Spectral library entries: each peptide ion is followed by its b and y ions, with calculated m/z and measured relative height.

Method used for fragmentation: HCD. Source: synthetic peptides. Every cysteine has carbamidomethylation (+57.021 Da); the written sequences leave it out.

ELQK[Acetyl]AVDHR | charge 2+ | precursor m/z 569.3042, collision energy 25
175.119=180 y1
243.134=120 b2
312.178=969 y2
371.193=150 b3
384.212=110 y6 2+
427.205=569 y3
448.241=699 y7 2+
504.783=280 y8 2+
526.273=519 y4
541.298=180 b4
597.310=999 y5
612.335=190 b5
711.404=130 b6
767.416=759 y6
826.430=90 b7
895.474=350 y7
963.489=80 b8

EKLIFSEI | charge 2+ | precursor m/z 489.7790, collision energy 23
132.102=999 y1
348.177=100 y3
424.232=190 b7 2+
484.313=280 b4
495.245=140 y4
631.381=330 b5
718.413=220 b6
847.456=999 b7

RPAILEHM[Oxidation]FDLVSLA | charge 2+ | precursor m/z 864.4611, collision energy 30
203.139=30 y2
254.161=20 b2
290.171=20 y3
409.238=60 b7 2+
438.282=30 b4
482.755=150 b8 2+
551.366=40 b5
556.289=100 b9 2+
613.803=999 b10 2+
670.345=599 b11 2+
680.409=80 b6
719.879=220 b12 2+
763.395=140 b13 2+
817.468=90 b7
819.937=20 b14 2+
964.503=20 b8
1111.572=10 b9
1226.599=20 b10
1339.683=20 b11
1438.751=10 b12

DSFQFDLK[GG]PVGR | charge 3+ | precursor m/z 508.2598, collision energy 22
203.066=90 b2
214.634=190 y4 2+
232.140=20 y2
331.209=20 y3
335.703=160 y5 2+
350.135=20 b3
392.245=70 y6 2+
428.262=999 y4
449.759=40 y7 2+
478.193=50 b4
523.293=130 y8 2+
548.259=110 b8 2+
587.322=90 y9 2+
625.262=30 b5
660.857=280 y10 2+
670.399=30 y5
704.373=20 y11 2+
740.289=50 b6
783.484=10 y6
853.373=80 b7
898.510=10 y7
1045.579=20 y8
1095.510=30 b8

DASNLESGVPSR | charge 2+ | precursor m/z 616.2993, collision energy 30
175.119=60 y1
187.071=250 b2
262.151=40 y2
274.103=100 b3
359.204=999 y3
388.146=130 b4
458.272=80 y4
501.230=200 b5
515.294=340 y5
602.326=799 y6
630.273=60 b6
731.368=959 y7
844.452=280 y8
958.495=160 y9
1045.527=80 y10

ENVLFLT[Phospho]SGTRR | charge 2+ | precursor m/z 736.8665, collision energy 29
175.119=350 y1
244.093=859 b2
343.161=999 b3
456.245=360 b4
489.289=180 y4
509.247=300 y8 2+
565.790=450 y9 2+
576.321=889 y5
603.314=210 b5
615.324=270 y10 2+
672.345=250 y11 2+
757.335=330 y6
870.419=290 y7
1017.488=450 y8
1130.572=260 y9

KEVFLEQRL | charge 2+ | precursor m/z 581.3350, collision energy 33
258.145=110 b2
288.203=30 y2
357.213=140 b3
416.262=260 y3
504.282=50 b4
515.788=30 b8 2+
545.304=250 y4
617.366=40 b5
658.388=380 y5
746.408=20 b6
805.457=839 y6
904.525=999 y7
1033.568=709 y8

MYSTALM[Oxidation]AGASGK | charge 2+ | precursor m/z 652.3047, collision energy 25
147.113=10 y1
204.134=50 y2
291.166=90 y3
295.111=480 b2
362.203=40 y4
375.694=10 y8 2+
382.143=140 b3
411.213=20 y9 2+
419.225=100 y5
461.737=20 y10 2+
483.191=20 b4
490.262=160 y6
505.253=80 y11 2+
554.228=60 b5
586.784=90 y12 2+
637.297=250 y7
667.312=30 b6
750.381=390 y8
814.347=20 b7
821.419=290 y9
885.384=10 b8
922.466=270 y10
1009.498=999 y11
1013.443=10 b10
1172.562=140 y12

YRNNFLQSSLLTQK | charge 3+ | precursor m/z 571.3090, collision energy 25
147.113=60 y1
274.632=30 b4 2+
275.171=60 y2
301.697=20 y5 2+
320.172=20 b2
345.213=20 y6 2+
348.167=450 b5 2+
376.219=290 y3
388.729=70 y7 2+
404.709=250 b6 2+
434.215=20 b3
452.759=110 y8 2+
468.738=190 b7 2+
489.303=330 y4
509.301=40 y9 2+
512.254=90 b8 2+
548.258=250 b4
555.770=30 b9 2+
602.387=240 y5
612.312=20 b10 2+
668.854=10 b11 2+
689.419=330 y6
695.326=849 b5
719.378=10 b12 2+
776.451=999 y7
808.410=450 b6
904.510=639 y8
936.469=90 b7
1017.594=60 y9
1023.501=20 b8
1110.533=20 b9
1223.617=10 b10

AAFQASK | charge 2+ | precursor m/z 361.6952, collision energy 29
143.081=490 b2
147.113=190 y1
234.145=400 y2
290.150=20 b3
290.658=120 y5 2+
305.182=829 y3
418.208=50 b4
433.241=380 y4
580.309=999 y5
651.346=370 y6

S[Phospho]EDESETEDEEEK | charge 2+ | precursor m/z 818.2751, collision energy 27
147.113=90 y1
276.155=120 y2
297.048=70 b2
405.198=110 y3
412.075=130 b3
534.241=140 y4
541.118=90 b4
548.220=20 y9 2+
612.741=20 y10 2+
628.150=30 b5
649.268=300 y5
670.255=30 y11 2+
778.310=320 y6
879.358=869 y7
1008.400=480 y8
1095.432=999 y9
1224.475=549 y10
1339.502=270 y11

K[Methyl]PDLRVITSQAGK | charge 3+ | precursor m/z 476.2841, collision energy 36
147.113=490 y1
204.134=669 y2
240.171=150 b2
275.171=360 y3
312.695=110 b5 2+
355.198=280 b3
362.229=30 b6 2+
403.230=30 y4
418.771=40 b7 2+
469.295=140 b8 2+
490.262=120 y5
512.811=270 b9 2+
536.827=999 y10 2+
576.840=679 b10 2+
591.310=160 y6
594.341=110 y11 2+
612.359=110 b11 2+
640.870=130 b12 2+
642.867=859 y12 2+
704.394=40 y7
803.462=30 y8
1024.615=30 b9
1152.674=30 b10

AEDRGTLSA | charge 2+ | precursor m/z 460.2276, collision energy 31
177.087=999 y2
201.087=150 b2
415.704=90 b8 2+
472.215=110 b4
630.284=490 b6
719.368=320 y7
743.368=769 b7
830.400=180 b8

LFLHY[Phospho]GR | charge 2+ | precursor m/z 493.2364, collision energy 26
175.119=50 y1
232.140=50 y2
261.160=529 b2
306.618=559 y4 2+
363.160=999 y5 2+
374.244=40 b3
436.694=719 y6 2+
475.170=330 y3
511.303=50 b4
612.229=789 y4
725.313=799 y5
754.332=10 b5
811.354=10 b6
872.381=120 y6